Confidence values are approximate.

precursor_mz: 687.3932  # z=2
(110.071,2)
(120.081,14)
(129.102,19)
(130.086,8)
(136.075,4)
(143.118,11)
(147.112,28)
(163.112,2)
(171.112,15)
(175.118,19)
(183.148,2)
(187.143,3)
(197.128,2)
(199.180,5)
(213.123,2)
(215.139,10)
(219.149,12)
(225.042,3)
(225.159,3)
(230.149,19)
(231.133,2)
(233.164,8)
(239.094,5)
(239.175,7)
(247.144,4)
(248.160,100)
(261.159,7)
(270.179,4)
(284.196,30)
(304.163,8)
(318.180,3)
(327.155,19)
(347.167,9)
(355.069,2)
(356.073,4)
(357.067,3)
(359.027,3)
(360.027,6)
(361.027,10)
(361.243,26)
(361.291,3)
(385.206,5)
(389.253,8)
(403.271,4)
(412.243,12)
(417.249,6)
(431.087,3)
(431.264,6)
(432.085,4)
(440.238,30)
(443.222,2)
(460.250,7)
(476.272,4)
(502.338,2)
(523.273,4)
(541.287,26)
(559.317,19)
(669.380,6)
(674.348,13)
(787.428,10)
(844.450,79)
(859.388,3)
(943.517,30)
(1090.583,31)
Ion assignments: 175.118 is y1+ +R | 347.167 is y3+ +GD | 460.250 is y4+ +I | 559.317 is y5+ +V | 674.348 is y6+ +D | 787.428 is y7+ +L | 844.450 is y8+ +G | 943.517 is y9+ +V | 1090.583 is y10+ +F | 171.112 is b2+ +GL | 284.196 is b3+ +I | 431.264 is b4+ +F | 443.222 is y4-NH3+ | 143.118 is a2+ | 403.271 is a4+ | 270.179 is int. VGL | 304.163 is int. FVG | 385.206 is int. VGLD | 417.249 is int. IFVG | 120.081 is immonium F
Putative peptide: GLIFVGLDVIGDR (99%)
Calculated monoisotopic mass: 1372.7715 Da
Precursor mass error: +0.3 ppm
Matched intensity: 43%
Bonds covered: 10 of 12
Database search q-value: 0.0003
Neutral mass: 1372.772 Da
Residues whose order the peaks leave open: G1-L2, G11-D12

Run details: Digestion of the proteins employed trypsin. For these measurements the instrument was Q Exactive and fragmentation was done by HCD.